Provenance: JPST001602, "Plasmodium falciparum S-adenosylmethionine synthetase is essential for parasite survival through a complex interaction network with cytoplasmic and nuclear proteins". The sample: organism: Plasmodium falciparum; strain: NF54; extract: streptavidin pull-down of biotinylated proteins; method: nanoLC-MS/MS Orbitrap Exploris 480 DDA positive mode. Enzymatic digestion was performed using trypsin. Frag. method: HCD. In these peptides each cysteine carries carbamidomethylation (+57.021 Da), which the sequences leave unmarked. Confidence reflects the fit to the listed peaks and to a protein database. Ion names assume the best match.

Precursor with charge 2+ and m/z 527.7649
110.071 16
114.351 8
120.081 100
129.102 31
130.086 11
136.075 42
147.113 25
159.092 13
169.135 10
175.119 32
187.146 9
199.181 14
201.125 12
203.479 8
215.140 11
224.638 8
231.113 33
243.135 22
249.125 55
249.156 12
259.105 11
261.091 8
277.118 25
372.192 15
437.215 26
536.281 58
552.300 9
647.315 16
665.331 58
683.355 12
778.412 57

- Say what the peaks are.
  175.119 y1; 437.215 y3; 536.281 y4; 665.331 y5; 778.412 y6; 277.118 b2; 647.315 y5-H2O; 259.105 b2-H2O; 372.192 b3-H2O; 249.125 a2; 215.140 LE-CO internal; 243.135 LE internal; 120.081 immonium F

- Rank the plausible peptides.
  1. EFLEVFDR 99%

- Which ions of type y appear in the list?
  y1, y3, y4, y5 and y6.

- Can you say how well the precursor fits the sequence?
  The m/z should be 527.7638 in theory, so the error is +2.0 ppm.

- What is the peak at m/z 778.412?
  Peak m/z 778.412 -> y6: the last 6 residues (LEVFDR), charge 1+.